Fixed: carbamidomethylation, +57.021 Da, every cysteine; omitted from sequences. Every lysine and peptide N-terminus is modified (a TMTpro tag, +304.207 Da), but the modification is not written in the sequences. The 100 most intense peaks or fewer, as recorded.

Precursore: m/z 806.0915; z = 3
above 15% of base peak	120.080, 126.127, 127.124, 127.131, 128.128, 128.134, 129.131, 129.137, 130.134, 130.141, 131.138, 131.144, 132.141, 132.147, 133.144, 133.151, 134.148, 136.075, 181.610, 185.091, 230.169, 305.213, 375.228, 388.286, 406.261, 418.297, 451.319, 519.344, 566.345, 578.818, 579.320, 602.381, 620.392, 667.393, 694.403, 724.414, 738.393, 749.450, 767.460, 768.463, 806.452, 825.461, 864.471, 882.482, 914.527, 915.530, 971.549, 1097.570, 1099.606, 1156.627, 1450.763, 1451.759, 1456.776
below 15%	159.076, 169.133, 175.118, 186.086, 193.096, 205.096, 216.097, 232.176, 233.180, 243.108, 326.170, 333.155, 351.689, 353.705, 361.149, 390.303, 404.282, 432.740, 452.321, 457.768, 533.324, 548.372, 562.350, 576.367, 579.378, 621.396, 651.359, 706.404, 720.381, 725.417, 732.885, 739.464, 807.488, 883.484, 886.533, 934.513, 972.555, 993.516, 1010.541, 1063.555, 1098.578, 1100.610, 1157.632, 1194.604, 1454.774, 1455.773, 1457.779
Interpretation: TLTFFGQGYSQGTGTDK
Certainty: firm, 99%
Modified residues: only the fixed ones | Chemical formula: C96[13C]14H168N22[15N]4O34 | Precursor error: -1.7 ppm | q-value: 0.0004 | Protein: Saccharopine dehydrogenase-like oxidoreductase (SCCPDH, Q8NBX0) | Position in protein: 337-353 | Cleavage: one end was not made by the enzyme
Assignments: 767.460 b4, 451.319 y1, 134.148 tag reporter, 131.144 tag reporter, 133.144 tag reporter, 120.080 imm(F), 132.147 tag reporter, 133.151 tag reporter, 620.392 b3, 127.131 tag reporter, 724.414 y4, 131.138 tag reporter, 132.141 tag reporter, 914.527 b5, 128.128 tag reporter, 130.134 tag reporter, 882.482 y6, 127.124 tag reporter, 130.141 tag reporter, 136.075 imm(Y), 129.131 tag reporter, 128.134 tag reporter, 566.345 y2, 126.127 tag reporter, 305.213 tag ion, 129.137 tag reporter, 1156.627 b8, 749.450 b4-H2O, 768.463 b4 isotope, 406.261 b1, 519.344 b2, 602.381 b3-H2O, 1099.606 b7, 971.549 b6, 667.393 y3, 825.461 y5, 915.530 b5 isotope, 1097.570 y8, 864.471 y6-H2O, 186.086 int GQ, 1157.632 b8 isotope, 621.396 b3 isotope, 432.740 y6-H2O++, 353.705 y4-H2O++, 706.404 y4-H2O, 886.533 a5, 972.555 b6 isotope, 216.097 int SQ, 739.464 a4, 993.516 y7-NH3, 883.484 y6 isotope, 205.096 int FG, 725.417 y4 isotope, 1100.610 b7 isotope, 452.321 y1 isotope, 243.108 int GQG, 1098.578 y8 isotope, 333.155 int FGQ, 1010.541 y7, 159.076 int GT

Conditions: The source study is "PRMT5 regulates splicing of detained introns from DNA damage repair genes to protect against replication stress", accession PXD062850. The sample was obtained from Homo sapiens. Experimental condition: material: Merkel cell carcinoma cells. Protease: trypsin. The fragmentation method was HCD, and the measurements were made on Orbitrap Eclipse.